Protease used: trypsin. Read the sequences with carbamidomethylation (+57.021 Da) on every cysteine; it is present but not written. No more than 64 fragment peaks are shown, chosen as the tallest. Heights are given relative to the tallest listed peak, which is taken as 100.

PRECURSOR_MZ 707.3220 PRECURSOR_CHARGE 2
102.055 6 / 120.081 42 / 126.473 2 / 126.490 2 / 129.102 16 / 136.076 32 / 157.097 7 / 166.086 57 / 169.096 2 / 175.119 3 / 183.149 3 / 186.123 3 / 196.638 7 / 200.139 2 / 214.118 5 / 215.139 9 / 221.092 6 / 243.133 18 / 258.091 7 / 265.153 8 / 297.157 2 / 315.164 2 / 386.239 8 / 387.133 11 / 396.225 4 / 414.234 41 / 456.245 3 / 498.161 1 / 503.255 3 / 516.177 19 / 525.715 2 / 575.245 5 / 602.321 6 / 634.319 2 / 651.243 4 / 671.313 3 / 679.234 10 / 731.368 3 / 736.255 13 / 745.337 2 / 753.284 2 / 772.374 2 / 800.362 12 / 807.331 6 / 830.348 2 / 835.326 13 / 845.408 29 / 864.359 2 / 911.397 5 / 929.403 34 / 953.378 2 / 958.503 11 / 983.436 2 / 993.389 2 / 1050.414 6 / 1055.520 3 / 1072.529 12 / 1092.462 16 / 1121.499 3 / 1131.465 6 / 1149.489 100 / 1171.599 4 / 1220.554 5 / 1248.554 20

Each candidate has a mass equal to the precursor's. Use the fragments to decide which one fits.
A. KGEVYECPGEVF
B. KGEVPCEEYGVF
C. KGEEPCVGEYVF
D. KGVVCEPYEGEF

Choose B, KGEVPCEEYGVF. The matched b and y ions number 8 for A, 12 for B, 8 for C and 3 for D.

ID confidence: 0.99
Fragment matches: b10 = 1149.489 | y1 = 166.086 | Imm-F = 120.081 | b4 = 414.234 | b8 = 929.403 | Imm-Y = 136.076 | b11 = 1248.554 | internal PCEE = 516.177 | internal GV-28 = 129.102 | b9 = 1092.462 | internal PCEEYG = 736.255 | b7 = 800.362 | internal PCE = 387.133 | internal PCEEY = 679.234 | y2 = 265.153 | a4 = 386.239 | internal GV = 157.097 | internal PC = 258.091 | b10-18 = 1131.465 | Imm-E = 102.055 | internal YG = 221.092 | b10^2 = 575.245 | b8-18 = 911.397 | a11 = 1220.554 | b4-18 = 396.225 | b6 = 671.313 | b2 = 186.123 | b3 = 315.164 | b3-18 = 297.157 | b2-17 = 169.096